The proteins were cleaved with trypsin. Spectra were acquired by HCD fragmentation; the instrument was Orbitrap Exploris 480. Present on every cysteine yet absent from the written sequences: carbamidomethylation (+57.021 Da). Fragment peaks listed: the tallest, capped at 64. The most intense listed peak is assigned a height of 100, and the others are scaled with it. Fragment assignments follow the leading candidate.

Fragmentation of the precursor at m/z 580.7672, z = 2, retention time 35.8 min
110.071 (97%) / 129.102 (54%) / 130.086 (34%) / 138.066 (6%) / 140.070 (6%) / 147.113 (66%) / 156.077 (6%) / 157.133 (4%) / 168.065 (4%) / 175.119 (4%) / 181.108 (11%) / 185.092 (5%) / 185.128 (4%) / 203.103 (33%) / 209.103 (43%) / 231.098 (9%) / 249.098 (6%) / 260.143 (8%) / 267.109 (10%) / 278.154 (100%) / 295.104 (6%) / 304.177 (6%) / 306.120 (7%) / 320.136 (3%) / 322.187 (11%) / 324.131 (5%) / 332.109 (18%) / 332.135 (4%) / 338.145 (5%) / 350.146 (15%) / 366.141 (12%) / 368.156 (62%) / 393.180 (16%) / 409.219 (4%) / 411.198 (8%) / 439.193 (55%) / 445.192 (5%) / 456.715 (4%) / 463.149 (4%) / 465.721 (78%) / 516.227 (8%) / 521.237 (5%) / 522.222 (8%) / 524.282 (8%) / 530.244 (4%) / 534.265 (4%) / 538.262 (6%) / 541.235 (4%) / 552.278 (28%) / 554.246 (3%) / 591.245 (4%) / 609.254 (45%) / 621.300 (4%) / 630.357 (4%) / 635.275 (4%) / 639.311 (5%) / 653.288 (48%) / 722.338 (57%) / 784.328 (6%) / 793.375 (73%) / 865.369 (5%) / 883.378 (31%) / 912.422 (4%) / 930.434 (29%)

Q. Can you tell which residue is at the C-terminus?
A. Lysine, i.e. K.

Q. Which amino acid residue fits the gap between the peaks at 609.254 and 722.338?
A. They sit 113.084 apart, and that matches leucine or isoleucine (L/I) (residue mass 113.084).

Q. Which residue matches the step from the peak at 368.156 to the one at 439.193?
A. For a gap of 71.037, the match is alanine (A), with residue mass 71.037.

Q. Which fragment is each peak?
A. 147.113: y1 +K, 278.154: y2 +M, 393.180: y3 +D, 522.222: y4 +E, 609.254: y5 +S, 722.338: y6 +I, 793.375: y7 +A, 930.434: y8 +H, 465.721: y8(2+), 530.244: y9(2+) +E, 231.098: b2 +TE, 368.156: b3 +H, 439.193: b4 +A, 552.278: b5 +I, 639.311: b6 +S, 883.378: b8 +ED, 129.102: y1-H2O, 130.086: y1-NH3, 260.143: y2-H2O, 591.245: y5-H2O, 912.422: y8-H2O, 456.715: y8-H2O(2+), 521.237: y9-H2O(2+), 350.146: b3-H2O, 534.265: b5-H2O, 621.300: b6-H2O, 865.369: b8-H2O, 203.103: a2, 411.198: a4, 524.282: a5, 157.133: internal AI-CO, 181.108: internal HA-CO, 185.128: internal AI, 209.103: internal HA, 249.098: internal EH-H2O, 267.109: internal EH, 320.136: internal EHA-H2O, 322.187: internal HAI, 332.109: internal SED, 338.145: internal EHA, 409.219: internal HAIS, 445.192: internal ISED, 463.149: internal SEDM, 110.071: Imm-H

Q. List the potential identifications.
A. TEHAISEDMK [99%]

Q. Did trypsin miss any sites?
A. None were missed.